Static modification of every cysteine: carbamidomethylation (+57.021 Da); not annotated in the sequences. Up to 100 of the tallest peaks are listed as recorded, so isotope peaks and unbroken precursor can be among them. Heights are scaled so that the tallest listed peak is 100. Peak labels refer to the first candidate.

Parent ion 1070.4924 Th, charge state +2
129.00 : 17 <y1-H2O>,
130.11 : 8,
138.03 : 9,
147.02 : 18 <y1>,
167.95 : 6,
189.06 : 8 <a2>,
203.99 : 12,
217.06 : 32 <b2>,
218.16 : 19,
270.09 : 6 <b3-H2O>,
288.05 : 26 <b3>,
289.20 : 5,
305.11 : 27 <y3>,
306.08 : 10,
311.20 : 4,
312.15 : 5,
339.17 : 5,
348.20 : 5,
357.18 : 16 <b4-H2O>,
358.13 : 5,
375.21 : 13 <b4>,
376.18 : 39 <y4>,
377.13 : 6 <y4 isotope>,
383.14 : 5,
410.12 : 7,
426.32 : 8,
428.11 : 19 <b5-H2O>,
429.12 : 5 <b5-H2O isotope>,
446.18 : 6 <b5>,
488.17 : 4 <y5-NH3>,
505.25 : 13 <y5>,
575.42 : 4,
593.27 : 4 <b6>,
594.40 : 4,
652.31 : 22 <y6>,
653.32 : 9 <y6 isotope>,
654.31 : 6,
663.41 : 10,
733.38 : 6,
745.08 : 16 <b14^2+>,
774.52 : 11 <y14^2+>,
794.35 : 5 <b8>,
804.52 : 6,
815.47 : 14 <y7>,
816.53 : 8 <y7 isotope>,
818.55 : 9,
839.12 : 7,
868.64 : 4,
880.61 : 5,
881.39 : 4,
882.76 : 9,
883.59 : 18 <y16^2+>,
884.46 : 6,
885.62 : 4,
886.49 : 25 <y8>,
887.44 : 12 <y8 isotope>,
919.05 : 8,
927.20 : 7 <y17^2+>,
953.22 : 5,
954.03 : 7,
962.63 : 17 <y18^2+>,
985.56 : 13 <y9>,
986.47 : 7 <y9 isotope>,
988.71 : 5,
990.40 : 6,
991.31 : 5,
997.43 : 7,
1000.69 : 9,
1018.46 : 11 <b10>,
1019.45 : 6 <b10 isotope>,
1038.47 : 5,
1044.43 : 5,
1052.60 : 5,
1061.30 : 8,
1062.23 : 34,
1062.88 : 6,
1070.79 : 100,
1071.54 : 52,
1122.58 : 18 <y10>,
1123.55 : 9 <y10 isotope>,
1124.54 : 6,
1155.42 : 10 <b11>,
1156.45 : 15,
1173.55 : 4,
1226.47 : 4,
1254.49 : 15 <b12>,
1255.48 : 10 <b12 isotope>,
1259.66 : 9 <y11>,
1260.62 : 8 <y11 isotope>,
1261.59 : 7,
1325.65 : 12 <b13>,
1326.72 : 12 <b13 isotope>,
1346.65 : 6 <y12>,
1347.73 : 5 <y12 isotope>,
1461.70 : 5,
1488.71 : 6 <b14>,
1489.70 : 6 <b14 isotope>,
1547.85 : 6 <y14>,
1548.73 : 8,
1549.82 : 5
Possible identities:
1. SEASAFSNSHHVAYFEASAK	secure, 99%
Modifications: none
Calculated mass: 2138.9657 Da
Error: +2.1 ppm
Share of listed intensity explained: 53%
Observed mass: 2138.970 Da
Residues the ladder does not order: S1-E2, S7-N8, S18-A19

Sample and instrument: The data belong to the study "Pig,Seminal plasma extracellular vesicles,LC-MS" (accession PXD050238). The sample was prepared from Sus scrofa domesticus. The sample: strain: Yorkshire; material: seminal plasma extracellular vesicles; extract: ultracentrifugation-isolated vesicles, urea lysis, FASP trypsin digest. Proteins were cut into peptides with trypsin. Recorded with HCD fragmentation (instrument: Orbitrap Fusion). The fragment scans are low resolution (about ±0.5 m/z).